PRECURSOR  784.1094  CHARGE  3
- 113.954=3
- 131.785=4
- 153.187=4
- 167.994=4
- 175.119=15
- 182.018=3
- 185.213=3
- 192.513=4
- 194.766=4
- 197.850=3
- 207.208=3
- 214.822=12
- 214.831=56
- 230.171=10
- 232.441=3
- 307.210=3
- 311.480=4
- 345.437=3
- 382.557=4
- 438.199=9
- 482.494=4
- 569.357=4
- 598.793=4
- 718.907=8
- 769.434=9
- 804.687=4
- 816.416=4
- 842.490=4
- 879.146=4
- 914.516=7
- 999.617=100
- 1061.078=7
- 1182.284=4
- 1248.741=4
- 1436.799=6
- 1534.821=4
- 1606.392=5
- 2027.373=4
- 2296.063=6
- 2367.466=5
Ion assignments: y1 = 175.119 | y6 = 999.617 | y11 = 1436.799 | y11 2+ = 718.907 | y12 2+ = 769.434 | b6 = 914.516 | b4-H2O = 438.199 | whole tag = 230.171
Peptide candidates:
  [+42.0106]-TTPNK[+229.1629]TPPGADPK[+229.1629]QLER (confidence 90%)
Modifications: acetylation on the N-terminus, a TMT 6/10/11-plex tag on K5 and a TMT 6/10/11-plex tag on K13 | Molecular formula: C97[13C]8H174N26[15N]2O32 | Calculated monoisotopic mass: 2349.3058 Da | Intensity explained: 47% | Backbone bonds with an ion: 4 of 16 | Protein match: Anaphase-promoting complex subunit 10 (ANAPC10, Q9UM13) | Protein positions: 2-18 | Neutral mass: 2349.306 Da | Residues whose order the peaks leave open: T1-K5, P7-D11, P12-E16

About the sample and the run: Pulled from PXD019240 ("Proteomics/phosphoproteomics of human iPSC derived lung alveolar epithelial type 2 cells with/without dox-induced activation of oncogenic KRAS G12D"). Species: Homo sapiens. Experimental condition: strain: iPSC line with NKX2-1 GFP and SFTPC tdTomato reporters; material: iPSC-derived alveolar epithelial type 2 cells; genotype: doxycycline-inducible KRAS G12D in AAVS1; extract: whole proteome; tmt mix: doxycycline vs vehicle. The protein sample was treated with trypsin for digestion. The mass spectrometer was Q Exactive HF-X. Fragment m/z values are singly charged equivalents where a charge could be assigned, and as recorded otherwise.